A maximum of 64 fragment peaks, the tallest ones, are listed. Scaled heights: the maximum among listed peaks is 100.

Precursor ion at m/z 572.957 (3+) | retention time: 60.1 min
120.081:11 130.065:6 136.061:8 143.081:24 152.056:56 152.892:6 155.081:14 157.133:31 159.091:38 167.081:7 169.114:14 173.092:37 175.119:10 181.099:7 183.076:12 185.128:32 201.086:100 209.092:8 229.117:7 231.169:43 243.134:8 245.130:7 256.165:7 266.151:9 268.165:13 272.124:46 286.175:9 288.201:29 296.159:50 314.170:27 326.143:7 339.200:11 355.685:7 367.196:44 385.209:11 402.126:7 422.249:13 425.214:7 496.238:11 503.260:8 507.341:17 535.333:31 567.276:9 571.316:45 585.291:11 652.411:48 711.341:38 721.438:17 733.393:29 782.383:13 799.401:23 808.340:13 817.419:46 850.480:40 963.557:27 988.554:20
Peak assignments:
  231.169 y2
  652.411 y6
  201.086 b2
  314.170 b3
  385.209 b4
  585.291 b6
  721.438 y7-H3PO4
  850.480 y8-H3PO4
  963.557 y9-H3PO4
  183.076 b2-H2O
  296.159 b3-H2O
  367.196 b4-H2O
  496.238 b5-H2O
  173.092 a2
  286.175 a3
  567.276 parent-NH3^3
  143.081 int. AA
  157.133 int. AL-CO
  185.128 int. AL
  243.134 int. LE
  256.165 int. ALA
  272.124 int. AEA
  422.249 int. PRPA
  535.333 int. PRPAL
Putative peptide: EALAEAALES[+79.9663]PRPALV
Match confidence: 0.99
PTMs: phosphorylation on S10
Backbone bonds with an ion: 6 of 15
From protein: Na(+)/H(+) exchange regulatory cofactor NHE-RF1 (NHERF1, O14745)
Location: 271-286
Species: Homo sapiens
Neutral mass: 1715.849 Da
Specificity: one end was not made by the enzyme

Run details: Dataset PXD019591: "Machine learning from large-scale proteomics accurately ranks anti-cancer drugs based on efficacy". The analysed material came from Homo sapiens. Sample details: material: cancer cell line. The peptides come from proteins digested with trypsin. Data acquired on Q Exactive Plus.